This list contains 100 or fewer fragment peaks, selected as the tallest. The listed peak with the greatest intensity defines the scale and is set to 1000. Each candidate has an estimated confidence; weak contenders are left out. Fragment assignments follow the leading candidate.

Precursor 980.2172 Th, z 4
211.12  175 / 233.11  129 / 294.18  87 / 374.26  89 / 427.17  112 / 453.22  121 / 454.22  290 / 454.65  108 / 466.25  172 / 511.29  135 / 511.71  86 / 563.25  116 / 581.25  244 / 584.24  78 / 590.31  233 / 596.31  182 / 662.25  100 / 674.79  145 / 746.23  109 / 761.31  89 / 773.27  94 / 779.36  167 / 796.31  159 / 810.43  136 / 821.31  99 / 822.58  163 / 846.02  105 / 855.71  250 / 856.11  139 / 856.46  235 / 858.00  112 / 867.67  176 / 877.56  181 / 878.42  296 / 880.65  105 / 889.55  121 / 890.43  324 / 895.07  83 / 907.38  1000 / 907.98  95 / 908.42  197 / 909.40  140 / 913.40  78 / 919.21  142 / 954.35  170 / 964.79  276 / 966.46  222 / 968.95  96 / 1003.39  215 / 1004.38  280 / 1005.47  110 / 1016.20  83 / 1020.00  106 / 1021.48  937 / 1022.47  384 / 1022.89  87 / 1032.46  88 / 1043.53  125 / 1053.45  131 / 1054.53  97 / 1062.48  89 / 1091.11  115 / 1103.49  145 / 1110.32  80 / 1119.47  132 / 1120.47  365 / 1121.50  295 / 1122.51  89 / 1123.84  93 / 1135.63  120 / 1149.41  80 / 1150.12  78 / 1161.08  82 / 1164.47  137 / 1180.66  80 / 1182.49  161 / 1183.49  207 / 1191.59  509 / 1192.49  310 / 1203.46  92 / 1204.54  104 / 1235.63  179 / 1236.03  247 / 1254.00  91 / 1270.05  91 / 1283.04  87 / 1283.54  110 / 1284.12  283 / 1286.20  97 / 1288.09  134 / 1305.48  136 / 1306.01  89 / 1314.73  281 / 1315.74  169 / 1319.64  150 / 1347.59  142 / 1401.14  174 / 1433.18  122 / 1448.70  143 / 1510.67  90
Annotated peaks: y3 466.25, y4 581.25, y6 810.43, y7 907.38, y7^2+ 454.22, y8 1021.48, y8^2+ 511.29, y9 1120.47, y10 1191.59, y10^2+ 596.31, y12 1347.59, y13 1448.70, y23^2+ 1283.54, y26^2+ 1433.18, y31^3+ 1110.32, b3 374.26, b5 590.31, b9 954.35, b10 1053.45, b11 1182.49, b18^2+ 968.95, b21^2+ 1149.41, b23^2+ 1236.03, b24^2+ 1286.20, b25^2+ 1314.73, y4-18 563.25, y7-17 890.43, y8-17 1004.38, y9-17 1103.49, b11-18 1164.47, a2 233.11, b16^2+ or y23^3+ 856.11, y8-17 isotope 1005.47, y8 isotope 1022.47, b10 isotope 1054.53, y9 isotope 1121.50, y10 isotope 1192.49
Match: YPLTDGSGYVEVATTRPETM[+15.9949]LGDTGVAVNPNDDRYK
Confidence: 99%
Calculated monoisotopic mass: 3916.8425 Da
Error: -0.7 ppm
Share of listed intensity explained: 51%
Bond coverage: 18 of 35
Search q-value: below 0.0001
Protein's organism: Trichodesmium erythraeum
Neutral mass: 3916.840 Da
Order taken from the database: Y1-L3, T4-D5, G6-Y9, V12-A13, T14-E18, T19-L21, G22-D23, N31-D32, R34-K36

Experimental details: The sample derives from Trichodesmium erythraeum IMS101. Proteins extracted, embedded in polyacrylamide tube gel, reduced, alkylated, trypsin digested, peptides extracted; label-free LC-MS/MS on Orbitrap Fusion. The sample: strain: IMS101. The protease here was trypsin. The mass spectrometer used for acquisition was Orbitrap Fusion. Fragment tolerance: 0.5 m/z.